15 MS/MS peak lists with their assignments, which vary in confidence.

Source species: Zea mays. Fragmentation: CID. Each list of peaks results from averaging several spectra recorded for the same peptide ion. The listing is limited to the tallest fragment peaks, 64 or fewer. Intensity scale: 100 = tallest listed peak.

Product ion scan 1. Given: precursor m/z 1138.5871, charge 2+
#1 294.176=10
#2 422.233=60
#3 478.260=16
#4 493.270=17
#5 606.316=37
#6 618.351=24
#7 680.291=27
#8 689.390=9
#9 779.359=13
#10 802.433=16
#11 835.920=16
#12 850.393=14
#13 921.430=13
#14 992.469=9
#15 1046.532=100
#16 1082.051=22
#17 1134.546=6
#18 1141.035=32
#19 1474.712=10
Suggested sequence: (ac)-AAPPVQPVPTAAAAAAAVN(deam)GDAFR 0.90
Fragment annotation:
680.291  y6
779.359  y7
850.393  y8
921.430  y9
992.469  y10
1134.546  y12
1474.712  y16
835.920  y18++
1046.532  y22++
1082.051  y23++
478.260  b5
606.316  b6
802.433  b8
294.176  internal-PPV
422.233  internal-PPVQ
618.351  internal-PPVQPV

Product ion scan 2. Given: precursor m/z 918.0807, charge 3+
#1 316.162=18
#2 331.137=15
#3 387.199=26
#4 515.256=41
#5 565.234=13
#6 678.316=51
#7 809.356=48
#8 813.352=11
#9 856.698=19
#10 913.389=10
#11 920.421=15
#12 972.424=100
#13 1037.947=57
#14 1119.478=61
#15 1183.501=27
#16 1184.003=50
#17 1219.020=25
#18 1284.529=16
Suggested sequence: AIMAQYMPLDNQGDVQSHSHHIEM 0.90
Fragment annotation:
972.424  y17++
1037.947  y18++
1119.478  y19++
1183.501  y20++
1219.020  y21++
1284.529  y22++
856.698  y22+++
316.162  b3
387.199  b4
515.256  b5
678.316  b6
809.356  b7
331.137  internal-MAQ
1184.003  y20++ 13C

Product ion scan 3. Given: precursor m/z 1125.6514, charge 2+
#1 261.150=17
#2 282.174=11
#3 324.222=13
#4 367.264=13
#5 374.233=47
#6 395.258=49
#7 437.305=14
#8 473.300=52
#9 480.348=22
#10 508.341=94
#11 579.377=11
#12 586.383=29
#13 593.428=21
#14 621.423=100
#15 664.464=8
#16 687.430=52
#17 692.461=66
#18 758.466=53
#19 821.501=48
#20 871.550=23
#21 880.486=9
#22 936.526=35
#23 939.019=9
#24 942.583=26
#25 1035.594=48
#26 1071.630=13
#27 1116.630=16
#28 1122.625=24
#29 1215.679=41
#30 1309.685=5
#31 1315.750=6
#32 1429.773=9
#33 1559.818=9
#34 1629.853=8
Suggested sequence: APLLIIAEDVSGEALATLVINK 0.98
Fragment annotation:
261.150  y2
374.233  y3
473.300  y4
586.383  y5
687.430  y6
758.466  y7
871.550  y8
942.583  y9
1071.630  y10
1215.679  y12
1429.773  y14
1629.853  y16
282.174  b3
395.258  b4
508.341  b5
621.423  b6
692.461  b7
821.501  b8
936.526  b9
1035.594  b10
1122.625  b11
367.264  a4
480.348  a5
593.428  a6
664.464  a7
1116.630  p-H2O++
324.222  internal-PLL
437.305  internal-PLLI

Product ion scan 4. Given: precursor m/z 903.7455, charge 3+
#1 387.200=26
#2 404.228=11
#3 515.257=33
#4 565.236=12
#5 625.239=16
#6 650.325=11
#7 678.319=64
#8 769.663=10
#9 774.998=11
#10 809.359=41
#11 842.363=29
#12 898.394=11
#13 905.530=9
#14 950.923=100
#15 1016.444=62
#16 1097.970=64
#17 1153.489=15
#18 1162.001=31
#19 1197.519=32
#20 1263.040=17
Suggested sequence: AIMAQYMPLDSQGDVQSHAHHIEM 0.90
Fragment annotation:
950.923  y17++
1016.444  y18++
1097.970  y19++
1162.001  y20++
1197.519  y21++
1263.040  y22++
842.363  y22+++
387.200  b4
515.257  b5
678.319  b6
809.359  b7
1153.489  y20-NH3++
650.325  a6

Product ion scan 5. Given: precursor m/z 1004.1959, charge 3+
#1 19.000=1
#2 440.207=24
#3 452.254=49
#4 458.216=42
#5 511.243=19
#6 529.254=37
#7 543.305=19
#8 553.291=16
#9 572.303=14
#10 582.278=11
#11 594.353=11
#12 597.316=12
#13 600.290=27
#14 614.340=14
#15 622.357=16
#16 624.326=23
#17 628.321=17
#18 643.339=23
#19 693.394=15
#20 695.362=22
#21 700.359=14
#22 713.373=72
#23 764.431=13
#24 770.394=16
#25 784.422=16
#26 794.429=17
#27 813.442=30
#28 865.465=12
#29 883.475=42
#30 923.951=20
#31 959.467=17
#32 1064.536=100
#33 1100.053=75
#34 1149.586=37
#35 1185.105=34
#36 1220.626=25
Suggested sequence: ALSADLAAVAPIAPDEELLEQEAAGIPAHK 0.90
Fragment annotation:
452.254  y4
622.357  y6
693.394  y7
764.431  y8
923.951  y17++
959.467  y18++
1064.536  y20++
1100.053  y21++
1149.586  y22++
1185.105  y23++
1220.626  y24++
458.216  b5
713.373  b8
883.475  b10
440.207  b5-H2O
553.291  b6-H2O
624.326  b7-H2O
695.362  b8-H2O
794.429  b9-H2O
865.465  b10-H2O

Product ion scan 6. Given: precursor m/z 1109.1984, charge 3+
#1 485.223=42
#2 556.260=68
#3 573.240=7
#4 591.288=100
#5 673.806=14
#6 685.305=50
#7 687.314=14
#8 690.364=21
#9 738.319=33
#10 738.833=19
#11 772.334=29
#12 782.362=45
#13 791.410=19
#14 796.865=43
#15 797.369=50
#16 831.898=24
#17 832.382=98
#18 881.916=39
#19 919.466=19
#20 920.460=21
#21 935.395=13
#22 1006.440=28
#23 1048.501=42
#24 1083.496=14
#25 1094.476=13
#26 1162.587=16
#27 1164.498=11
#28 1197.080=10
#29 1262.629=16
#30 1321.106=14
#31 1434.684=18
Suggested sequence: AAAEAAAESYASALSEVAVEN(deam)GTLEQTVSDLEK 0.99
Fragment annotation:
591.288  y5
690.364  y6
791.410  y7
919.466  y8
1048.501  y9
1262.629  y11
1434.684  y13
782.362  y14++
831.898  y15++
1321.106  y25++
485.223  b6
556.260  b7
685.305  b8
772.334  b9
935.395  b10
1006.440  b11
1164.498  b13
920.460  y8 13C

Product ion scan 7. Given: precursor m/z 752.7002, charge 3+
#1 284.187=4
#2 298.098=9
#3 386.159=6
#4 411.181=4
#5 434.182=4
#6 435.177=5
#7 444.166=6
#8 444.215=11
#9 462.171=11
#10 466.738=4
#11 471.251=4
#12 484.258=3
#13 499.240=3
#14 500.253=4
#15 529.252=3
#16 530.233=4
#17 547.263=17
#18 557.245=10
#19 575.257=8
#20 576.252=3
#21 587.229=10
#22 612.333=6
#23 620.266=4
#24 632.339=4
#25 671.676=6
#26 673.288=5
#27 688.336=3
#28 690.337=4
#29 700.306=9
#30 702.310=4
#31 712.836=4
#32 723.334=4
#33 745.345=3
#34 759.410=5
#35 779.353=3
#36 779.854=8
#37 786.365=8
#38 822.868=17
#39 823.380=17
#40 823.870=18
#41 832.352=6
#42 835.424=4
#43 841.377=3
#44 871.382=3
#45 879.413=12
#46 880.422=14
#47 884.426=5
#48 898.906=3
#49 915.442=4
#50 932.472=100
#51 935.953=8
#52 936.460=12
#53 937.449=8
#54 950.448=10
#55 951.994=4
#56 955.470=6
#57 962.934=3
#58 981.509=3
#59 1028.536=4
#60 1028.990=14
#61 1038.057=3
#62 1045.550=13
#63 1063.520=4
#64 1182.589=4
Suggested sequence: AQN(deam)ALLSGC(cam)SAGGLAAILHC(cam)DR 0.85; else none of these 0.15
Fragment annotation:
587.229  y4
700.306  y5
884.426  y7
955.470  y8
1182.589  y11
779.353  y15++
822.868  y16++
879.413  y17++
935.953  y18++
1028.990  y20++
386.159  b4
499.240  b5
612.333  b6
937.449  y8-H2O
962.934  y19-NH3++
298.098  b3-NH3
471.251  a5
411.181  internal-LHC(cam)
823.380  y16++ 13C
823.870  y16++ 13C2
936.460  y18++ 13C

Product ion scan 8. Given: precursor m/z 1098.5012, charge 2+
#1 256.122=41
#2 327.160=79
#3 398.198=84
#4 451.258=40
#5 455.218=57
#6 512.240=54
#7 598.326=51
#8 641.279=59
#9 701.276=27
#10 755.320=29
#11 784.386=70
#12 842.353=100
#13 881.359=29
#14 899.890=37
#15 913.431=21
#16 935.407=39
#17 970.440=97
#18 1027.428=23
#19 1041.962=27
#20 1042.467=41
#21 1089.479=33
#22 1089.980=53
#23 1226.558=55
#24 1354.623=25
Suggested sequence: (ac)-AAAAAGGENSGAGAGAGEGEFYLR 0.99
Fragment annotation:
451.258  y3
598.326  y4
784.386  y6
913.431  y7
1354.623  y14
899.890  y19++
935.407  y20++
1041.962  y23++
256.122  b3
327.160  b4
398.198  b5
455.218  b6
512.240  b7
641.279  b8
755.320  b9
842.353  b10
1027.428  b13
881.359  b11-H2O
1089.479  p-H2O++
1089.980  p-NH3++
1042.467  y23++ 13C

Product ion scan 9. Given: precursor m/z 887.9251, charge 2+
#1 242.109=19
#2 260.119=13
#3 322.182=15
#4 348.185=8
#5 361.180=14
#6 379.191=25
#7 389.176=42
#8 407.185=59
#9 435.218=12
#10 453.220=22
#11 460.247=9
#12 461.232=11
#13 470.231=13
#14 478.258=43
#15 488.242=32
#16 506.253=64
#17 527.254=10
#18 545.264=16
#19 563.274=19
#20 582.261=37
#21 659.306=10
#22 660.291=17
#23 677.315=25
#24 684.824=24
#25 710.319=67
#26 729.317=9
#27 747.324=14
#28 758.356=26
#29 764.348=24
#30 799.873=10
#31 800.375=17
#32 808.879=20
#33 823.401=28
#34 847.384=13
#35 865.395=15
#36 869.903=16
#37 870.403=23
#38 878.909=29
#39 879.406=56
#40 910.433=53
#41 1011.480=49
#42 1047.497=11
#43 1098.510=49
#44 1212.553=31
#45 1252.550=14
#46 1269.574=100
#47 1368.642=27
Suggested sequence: ASTFVGNSTSIQEMFR 0.99
Fragment annotation:
322.182  y2
453.220  y3
582.261  y4
710.319  y5
823.401  y6
910.433  y7
1011.480  y8
1098.510  y9
1212.553  y10
1269.574  y11
1368.642  y12
684.824  y12++
758.356  y13++
808.879  y14++
260.119  b3
407.185  b4
506.253  b5
563.274  b6
677.315  b7
764.348  b8
865.395  b9
435.218  y3-H2O
1252.550  y11-NH3
799.873  y14-H2O++
242.109  b3-H2O
389.176  b4-H2O
488.242  b5-H2O
545.264  b6-H2O
659.306  b7-H2O
660.291  b7-NH3
747.324  b8-NH3
847.384  b9-H2O
1047.497  b11-H2O
379.191  a4
478.258  a5
878.909  p-H2O++
879.406  p-NH3++
348.185  internal-TFV
800.375  y14-H2O++ 13C

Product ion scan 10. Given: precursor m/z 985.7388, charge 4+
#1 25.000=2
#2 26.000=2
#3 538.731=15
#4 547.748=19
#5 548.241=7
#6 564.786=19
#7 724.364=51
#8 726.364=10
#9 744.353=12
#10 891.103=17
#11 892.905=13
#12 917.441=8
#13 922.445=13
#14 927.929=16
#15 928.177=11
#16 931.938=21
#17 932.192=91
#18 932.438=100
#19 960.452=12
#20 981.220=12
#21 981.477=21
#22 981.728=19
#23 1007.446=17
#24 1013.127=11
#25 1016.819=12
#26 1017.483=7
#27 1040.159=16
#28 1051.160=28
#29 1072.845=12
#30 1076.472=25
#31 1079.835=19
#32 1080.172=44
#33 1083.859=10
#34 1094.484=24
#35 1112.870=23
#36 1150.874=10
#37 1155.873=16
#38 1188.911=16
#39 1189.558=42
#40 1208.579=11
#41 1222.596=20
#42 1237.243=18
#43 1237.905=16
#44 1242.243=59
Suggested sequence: AGFTDLSTVHELPYDHSILLENLMDPAHVPISHDR 0.60; else none of these 0.40
Fragment annotation:
724.364  y6
564.786  y10++
744.353  y13++
922.445  y16++
1016.819  y26+++
1072.845  b29+++
981.220  p-H2O++++
981.477  p-NH3++++
981.728  p-NH3++++ 13C

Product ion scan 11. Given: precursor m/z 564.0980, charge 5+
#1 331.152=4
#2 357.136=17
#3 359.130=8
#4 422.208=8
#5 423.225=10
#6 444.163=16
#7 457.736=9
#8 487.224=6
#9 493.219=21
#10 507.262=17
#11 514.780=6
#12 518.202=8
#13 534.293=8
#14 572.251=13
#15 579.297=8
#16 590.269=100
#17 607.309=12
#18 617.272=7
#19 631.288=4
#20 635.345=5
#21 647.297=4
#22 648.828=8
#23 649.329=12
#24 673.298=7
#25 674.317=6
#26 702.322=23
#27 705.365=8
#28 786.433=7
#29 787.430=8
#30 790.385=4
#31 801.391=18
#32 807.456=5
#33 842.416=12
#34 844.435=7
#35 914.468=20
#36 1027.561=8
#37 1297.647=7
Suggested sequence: ALNEHHVLLEGTLLKPNM(ox)VTPGSDSK 0.90
Fragment annotation:
493.219  y5
590.269  y6
790.385  y8
702.322  b6
801.391  b7
914.468  b8
457.736  b8++
1027.561  b9
607.309  b11++
331.152  y3-H2O
572.251  y6-H2O
673.298  y7-H2O
1297.647  b12-NH3
648.828  b12-H2O++
649.329  b12-NH3++
705.365  b13-H2O++
357.136  internal-PGSD
359.130  internal-PNM(ox)
444.163  internal-PGSDS
487.224  internal-KPNM(ox)
518.202  internal-NEHH

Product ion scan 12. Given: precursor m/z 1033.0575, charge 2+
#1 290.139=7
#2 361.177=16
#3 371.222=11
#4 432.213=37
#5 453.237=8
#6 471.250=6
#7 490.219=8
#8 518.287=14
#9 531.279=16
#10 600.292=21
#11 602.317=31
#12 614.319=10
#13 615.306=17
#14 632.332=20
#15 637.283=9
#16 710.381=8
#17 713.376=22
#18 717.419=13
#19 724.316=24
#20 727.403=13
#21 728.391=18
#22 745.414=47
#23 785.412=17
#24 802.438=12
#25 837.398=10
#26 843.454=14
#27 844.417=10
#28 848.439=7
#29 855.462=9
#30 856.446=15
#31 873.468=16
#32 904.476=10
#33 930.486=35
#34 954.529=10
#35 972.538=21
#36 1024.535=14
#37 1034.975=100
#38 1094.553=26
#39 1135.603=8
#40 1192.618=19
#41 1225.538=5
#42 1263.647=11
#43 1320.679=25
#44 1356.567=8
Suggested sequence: ASVLFNLGAVYSQIAVAADR 0.99
Fragment annotation:
290.139  y2
361.177  y3
432.213  y4
531.279  y5
602.317  y6
843.454  y8
930.486  y9
1192.618  y11
1263.647  y12
1320.679  y13
904.476  y17++
371.222  b4
518.287  b5
632.332  b6
745.414  b7
802.438  b8
873.468  b9
972.538  b10
1135.603  b11
614.319  b6-H2O
615.306  b6-NH3
727.403  b7-H2O
728.391  b7-NH3
785.412  b8-NH3
855.462  b9-H2O
856.446  b9-NH3
954.529  b10-H2O
717.419  a7
1024.535  p-NH3++

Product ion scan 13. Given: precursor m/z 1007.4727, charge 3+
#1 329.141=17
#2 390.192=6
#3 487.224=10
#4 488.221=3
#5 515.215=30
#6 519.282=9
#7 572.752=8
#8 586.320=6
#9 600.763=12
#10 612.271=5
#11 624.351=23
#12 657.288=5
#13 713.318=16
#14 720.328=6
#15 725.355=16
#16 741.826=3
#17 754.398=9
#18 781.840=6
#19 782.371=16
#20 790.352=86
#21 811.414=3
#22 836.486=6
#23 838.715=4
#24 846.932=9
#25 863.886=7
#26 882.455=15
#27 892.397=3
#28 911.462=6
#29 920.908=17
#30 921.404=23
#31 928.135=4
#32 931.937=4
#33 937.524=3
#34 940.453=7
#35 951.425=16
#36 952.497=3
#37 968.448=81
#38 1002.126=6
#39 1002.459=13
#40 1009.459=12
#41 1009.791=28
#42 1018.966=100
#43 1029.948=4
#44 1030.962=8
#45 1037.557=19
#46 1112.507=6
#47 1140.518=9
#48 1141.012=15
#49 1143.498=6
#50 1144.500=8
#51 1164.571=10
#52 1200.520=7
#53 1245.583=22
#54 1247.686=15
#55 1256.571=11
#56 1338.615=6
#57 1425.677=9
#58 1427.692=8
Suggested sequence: DVNWPLGW(ox)PVGGFPGPQGPYYC(cam)AVGADK 0.98
Fragment annotation:
390.192  y4
720.328  y7
1143.498  y10
1200.520  y11
600.763  y11++
713.318  y13++
741.826  y14++
790.352  y15++
863.886  y16++
892.397  y17++
920.908  y18++
1018.966  y20++
329.141  b3
515.215  b4
612.271  b5
725.355  b6
782.371  b7
781.840  y15-NH3++
487.224  a4
488.221  a4 13C
921.404  y18++ 13C
1144.500  y10 13C

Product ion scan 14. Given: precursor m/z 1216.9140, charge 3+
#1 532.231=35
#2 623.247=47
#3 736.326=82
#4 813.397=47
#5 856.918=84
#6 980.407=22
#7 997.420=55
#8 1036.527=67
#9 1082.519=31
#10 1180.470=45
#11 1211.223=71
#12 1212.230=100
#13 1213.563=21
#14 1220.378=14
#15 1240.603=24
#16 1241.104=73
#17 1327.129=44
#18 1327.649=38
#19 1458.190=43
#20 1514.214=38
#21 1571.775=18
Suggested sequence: DAYC(cam)LLNFGDSITTDHISPAGNIHPDSAAATYLK 0.60; else none of these 0.40
Fragment annotation:
1036.527  y10
813.397  y16++
856.918  y17++
1240.603  y24++
623.247  b5
736.326  b6
997.420  b8
980.407  b8-NH3
1211.223  p-NH3+++

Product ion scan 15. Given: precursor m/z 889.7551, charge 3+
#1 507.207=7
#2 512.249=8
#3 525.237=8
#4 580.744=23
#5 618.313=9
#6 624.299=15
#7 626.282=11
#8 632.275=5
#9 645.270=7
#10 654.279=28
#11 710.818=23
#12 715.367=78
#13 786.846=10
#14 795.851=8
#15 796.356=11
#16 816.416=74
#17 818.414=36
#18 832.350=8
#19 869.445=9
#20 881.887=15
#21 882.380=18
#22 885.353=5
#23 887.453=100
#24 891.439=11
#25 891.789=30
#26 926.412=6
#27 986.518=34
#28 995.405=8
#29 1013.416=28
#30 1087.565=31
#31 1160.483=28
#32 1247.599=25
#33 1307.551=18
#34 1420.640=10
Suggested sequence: ANAGPNTN(deam)GSQFFIC(cam)TVATPWLDGK 0.95
Fragment annotation:
618.313  y5
715.367  y6
816.416  y7
887.453  y8
986.518  y9
1087.565  y10
1247.599  y11
624.299  y11++
525.237  b6
626.282  b7
885.353  b10
1013.416  b11
1160.483  b12
1307.551  b13
1420.640  b14
869.445  y8-H2O
995.405  b11-H2O
512.249  internal-PWLD